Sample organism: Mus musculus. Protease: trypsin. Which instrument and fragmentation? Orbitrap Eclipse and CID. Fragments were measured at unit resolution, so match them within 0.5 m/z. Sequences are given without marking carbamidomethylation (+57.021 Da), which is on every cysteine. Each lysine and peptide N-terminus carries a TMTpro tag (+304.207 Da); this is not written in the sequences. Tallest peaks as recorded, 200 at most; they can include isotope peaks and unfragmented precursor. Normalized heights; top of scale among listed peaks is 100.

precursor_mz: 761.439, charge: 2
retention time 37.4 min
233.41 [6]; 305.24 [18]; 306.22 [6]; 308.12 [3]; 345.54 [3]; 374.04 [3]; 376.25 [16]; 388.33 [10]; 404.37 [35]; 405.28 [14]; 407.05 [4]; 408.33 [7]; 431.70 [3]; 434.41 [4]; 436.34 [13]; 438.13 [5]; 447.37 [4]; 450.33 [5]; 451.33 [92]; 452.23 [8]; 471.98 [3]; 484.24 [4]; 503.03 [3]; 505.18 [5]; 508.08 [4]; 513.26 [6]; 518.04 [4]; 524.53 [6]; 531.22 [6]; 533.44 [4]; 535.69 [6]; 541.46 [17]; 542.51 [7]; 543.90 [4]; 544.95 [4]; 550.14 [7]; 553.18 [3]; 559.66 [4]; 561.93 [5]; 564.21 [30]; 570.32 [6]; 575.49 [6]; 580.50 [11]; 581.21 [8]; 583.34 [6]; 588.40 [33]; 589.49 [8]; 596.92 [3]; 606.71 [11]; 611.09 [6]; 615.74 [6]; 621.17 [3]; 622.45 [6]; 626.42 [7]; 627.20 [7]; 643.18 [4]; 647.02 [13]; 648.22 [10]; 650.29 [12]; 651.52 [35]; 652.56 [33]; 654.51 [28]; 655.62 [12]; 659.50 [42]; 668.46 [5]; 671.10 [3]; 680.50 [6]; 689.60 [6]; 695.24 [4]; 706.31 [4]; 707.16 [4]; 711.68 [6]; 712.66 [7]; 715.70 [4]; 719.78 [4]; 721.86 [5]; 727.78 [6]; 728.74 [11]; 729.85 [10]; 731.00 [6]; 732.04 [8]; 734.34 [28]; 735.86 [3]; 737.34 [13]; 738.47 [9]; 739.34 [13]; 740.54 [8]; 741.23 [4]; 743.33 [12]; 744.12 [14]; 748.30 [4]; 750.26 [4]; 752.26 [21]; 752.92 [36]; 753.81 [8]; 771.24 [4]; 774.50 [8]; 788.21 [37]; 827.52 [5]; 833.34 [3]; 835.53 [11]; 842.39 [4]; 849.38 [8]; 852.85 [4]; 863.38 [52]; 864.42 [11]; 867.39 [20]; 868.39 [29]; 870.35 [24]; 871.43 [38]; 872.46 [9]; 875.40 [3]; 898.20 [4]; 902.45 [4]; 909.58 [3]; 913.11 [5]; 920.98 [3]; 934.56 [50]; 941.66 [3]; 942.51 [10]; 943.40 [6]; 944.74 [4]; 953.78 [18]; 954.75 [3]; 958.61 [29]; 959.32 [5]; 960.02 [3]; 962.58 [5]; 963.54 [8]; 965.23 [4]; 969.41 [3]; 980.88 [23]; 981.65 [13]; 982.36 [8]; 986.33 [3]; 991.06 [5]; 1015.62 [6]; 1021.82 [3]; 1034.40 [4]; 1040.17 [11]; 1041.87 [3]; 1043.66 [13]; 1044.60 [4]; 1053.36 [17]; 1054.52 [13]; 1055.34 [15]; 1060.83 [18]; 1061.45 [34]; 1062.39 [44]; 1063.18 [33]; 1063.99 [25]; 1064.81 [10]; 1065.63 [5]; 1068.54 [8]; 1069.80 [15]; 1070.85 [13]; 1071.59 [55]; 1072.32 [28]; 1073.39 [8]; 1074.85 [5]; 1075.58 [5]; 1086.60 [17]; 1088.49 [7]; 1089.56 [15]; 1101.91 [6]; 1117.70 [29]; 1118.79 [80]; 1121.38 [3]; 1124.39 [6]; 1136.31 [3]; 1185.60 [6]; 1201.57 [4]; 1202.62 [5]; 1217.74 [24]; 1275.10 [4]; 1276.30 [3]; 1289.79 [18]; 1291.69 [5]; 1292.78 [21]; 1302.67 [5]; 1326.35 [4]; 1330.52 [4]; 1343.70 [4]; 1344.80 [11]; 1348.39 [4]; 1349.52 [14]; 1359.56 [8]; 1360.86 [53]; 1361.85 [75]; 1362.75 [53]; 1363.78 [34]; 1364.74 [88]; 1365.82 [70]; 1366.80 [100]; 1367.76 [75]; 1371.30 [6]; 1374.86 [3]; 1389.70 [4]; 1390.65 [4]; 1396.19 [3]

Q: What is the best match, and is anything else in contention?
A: MQGLEAHK
Estimated confidence: 0.99

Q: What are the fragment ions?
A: 451.33 [y1], 1071.59 [b7], 863.38 [b5], 934.56 [b6], 659.50 [y3], 788.21 [y4], 588.40 [y2], 564.21 [b2], 958.61 [y6], 734.34 [b4], 1086.60 [y7], 436.34 [b1], 864.42 [b5 isotope], 452.23 [y1 isotope], 589.49 [y2 isotope], 408.33 [a1]

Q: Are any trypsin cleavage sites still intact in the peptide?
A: No, none.